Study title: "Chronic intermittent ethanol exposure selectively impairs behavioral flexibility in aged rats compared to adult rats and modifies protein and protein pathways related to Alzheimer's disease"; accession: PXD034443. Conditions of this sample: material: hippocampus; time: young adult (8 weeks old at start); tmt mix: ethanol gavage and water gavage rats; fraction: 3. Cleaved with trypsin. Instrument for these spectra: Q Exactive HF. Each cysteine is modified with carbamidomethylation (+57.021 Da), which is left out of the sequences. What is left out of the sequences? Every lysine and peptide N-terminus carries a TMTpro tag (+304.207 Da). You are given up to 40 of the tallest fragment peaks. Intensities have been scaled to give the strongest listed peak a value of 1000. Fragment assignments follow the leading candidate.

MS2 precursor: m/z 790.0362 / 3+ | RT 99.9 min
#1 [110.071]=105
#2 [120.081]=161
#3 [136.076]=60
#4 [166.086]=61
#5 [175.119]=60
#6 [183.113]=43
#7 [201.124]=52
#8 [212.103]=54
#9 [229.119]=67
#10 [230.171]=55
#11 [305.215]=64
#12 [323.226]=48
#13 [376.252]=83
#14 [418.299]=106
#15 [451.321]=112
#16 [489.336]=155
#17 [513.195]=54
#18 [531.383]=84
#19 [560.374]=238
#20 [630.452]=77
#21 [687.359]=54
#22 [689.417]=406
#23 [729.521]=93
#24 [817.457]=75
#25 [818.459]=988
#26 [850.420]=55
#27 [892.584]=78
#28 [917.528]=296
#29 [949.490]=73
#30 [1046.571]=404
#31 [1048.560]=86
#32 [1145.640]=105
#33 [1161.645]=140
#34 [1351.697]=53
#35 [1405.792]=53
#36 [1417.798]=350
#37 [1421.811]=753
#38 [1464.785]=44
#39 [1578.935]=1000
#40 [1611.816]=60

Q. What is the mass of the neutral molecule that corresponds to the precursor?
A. Result 2367.087 Da; calc: (m/z − 1.00728) × 3.

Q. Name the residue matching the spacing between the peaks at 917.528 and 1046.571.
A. Gap 129.043: glutamate (E), residue mass 129.043.

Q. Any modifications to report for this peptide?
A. Nope.

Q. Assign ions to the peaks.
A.
mz,ion
166.09,y1
376.25,b1
489.34,b2
560.37,b3
689.42,b4
818.46,b5
917.53,b6
1046.57,b7
1145.64,b8
201.12,int. EV-CO
212.10,int. PN
229.12,int. EV
513.20,int. PNEDG
120.08,imm(F)
305.22,intact tag

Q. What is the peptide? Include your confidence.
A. ALAEEVEVQDGPNEDGNMF (99%)

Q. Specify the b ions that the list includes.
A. b1, b2, b3, b4, b5, b6, b7 and b8.

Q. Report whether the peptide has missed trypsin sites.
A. Zero missed sites.

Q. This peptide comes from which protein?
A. Cytochrome c-1 (Cyc1, D3ZFQ8), residues 148 to 166.

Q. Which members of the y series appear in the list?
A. y1.